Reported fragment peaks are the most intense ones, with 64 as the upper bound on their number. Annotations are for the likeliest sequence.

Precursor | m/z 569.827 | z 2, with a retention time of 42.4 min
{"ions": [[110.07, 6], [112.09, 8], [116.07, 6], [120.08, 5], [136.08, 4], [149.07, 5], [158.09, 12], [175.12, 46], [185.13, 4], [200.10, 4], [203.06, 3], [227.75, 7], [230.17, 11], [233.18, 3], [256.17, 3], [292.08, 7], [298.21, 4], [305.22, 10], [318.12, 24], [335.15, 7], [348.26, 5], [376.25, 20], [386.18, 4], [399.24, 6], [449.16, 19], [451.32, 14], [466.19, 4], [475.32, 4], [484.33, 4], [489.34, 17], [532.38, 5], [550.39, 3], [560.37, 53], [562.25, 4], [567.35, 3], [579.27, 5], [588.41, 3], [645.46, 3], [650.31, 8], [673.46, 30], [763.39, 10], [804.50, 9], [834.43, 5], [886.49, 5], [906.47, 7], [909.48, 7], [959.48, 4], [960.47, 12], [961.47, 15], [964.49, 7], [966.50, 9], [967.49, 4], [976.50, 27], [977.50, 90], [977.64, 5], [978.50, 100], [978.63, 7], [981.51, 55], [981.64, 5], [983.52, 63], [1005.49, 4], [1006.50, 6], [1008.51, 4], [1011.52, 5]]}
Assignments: y1+ = 175.12, y2+ = 335.15, y3+ = 466.19, y4+ = 579.27, y5+ = 650.31, y6+ = 763.39, b1+ = 376.25, b2+ = 489.34, b3+ = 560.37, b4+ = 673.46, b5+ = 804.50, y1-NH3+ = 158.09, y2-NH3+ = 318.12, y3-NH3+ = 449.16, y4-NH3+ = 562.25, a1+ = 348.26, a3+ = 532.38, a4+ = 645.46, int. LAI = 298.21, imm. R-NH3 = 112.09, cleaved tag = 305.22
Match: [TMTpro]-ALAIMC[Carbamidomethyl]R - 0.99
Modified residues: a TMTpro tag on the N-terminus and carbamidomethylation on C6
Elemental formula: C42[13C]7H88N12[15N]2O12S2
Calculated mass: 1137.6323 Da
Intensity explained: 35%
Cleavages seen: 6 of 6
From protein: Poly(U)-binding-splicing factor PUF60 (PUF60, Q9UHX1)
Position in protein: 124-130
Species: Homo sapiens
Precursor neutral mass: 1137.639 Da

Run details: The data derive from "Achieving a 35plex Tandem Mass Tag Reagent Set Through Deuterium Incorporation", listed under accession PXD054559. The origin of the sample is Homo sapiens. Cell lysis in 8 M urea/EPPS, reduction (TCEP), alkylation (iodoacetamide), chloroform-methanol precipitation, Lys-C/trypsin digestion, TMTpro/TMTproD labelling with bridge channel, pooling, Sep-Pak desalting; Orbitrap Exploris 480 / Eclipse LC-MS/MS. Recorded for this sample: material: cells. Peptides were produced with trypsin as the protease. Peptides were fragmented with HCD.